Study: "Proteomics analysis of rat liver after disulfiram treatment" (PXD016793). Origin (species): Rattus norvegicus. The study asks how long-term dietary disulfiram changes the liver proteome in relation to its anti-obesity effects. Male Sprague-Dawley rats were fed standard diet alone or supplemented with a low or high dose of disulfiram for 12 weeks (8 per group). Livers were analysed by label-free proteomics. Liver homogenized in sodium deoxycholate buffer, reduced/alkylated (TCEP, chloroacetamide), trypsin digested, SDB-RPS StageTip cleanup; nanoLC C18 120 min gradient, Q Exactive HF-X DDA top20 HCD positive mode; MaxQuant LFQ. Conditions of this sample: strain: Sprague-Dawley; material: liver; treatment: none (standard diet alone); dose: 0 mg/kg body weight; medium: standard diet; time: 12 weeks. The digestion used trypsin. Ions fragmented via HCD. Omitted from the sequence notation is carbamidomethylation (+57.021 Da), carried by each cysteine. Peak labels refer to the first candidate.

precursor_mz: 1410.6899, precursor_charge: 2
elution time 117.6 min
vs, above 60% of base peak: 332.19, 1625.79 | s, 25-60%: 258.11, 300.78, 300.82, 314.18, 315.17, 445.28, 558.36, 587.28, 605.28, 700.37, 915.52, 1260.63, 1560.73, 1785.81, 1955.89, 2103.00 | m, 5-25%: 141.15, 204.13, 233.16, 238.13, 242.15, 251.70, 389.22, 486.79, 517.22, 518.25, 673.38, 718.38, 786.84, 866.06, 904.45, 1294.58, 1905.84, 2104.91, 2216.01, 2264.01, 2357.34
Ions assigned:
- 204.13: y(2)
- 332.19: y(3)
- 445.28: y(4)
- 558.36: y(5)
- 673.38: y(6)
- 915.52: y(8)
- 1260.63: y(11)
- 1625.79: y(14)
- 1785.81: y(15)
- 2103.00: y(18)
- 389.22: b(3)
- 518.25: b(4)
- 605.28: b(5)
- 718.38: b(6)
- 1560.73: b(13)
- 1905.84: b(16)
- 314.18: y(3)-H2O
- 315.17: y(3)-NH3
- 587.28: b(5)-H2O
- 700.37: b(6)-H2O
- 904.45: b(8)-H2O
- 233.16: a(2)
- 242.15: int IQ
- 258.11: int QE
Assignment: FIQESIFGLCPHMTEDNKDLIQGK (confidence 99%)
Modified residues: only the fixed ones
Mass error: +1.1 ppm
Explained intensity: 71%
Cleavages seen: 13 of 23
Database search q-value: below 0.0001
Stretches of unproven order: F1-Q3, F7-L9, P11-M13, T14-D16, N17-K18, G23-K24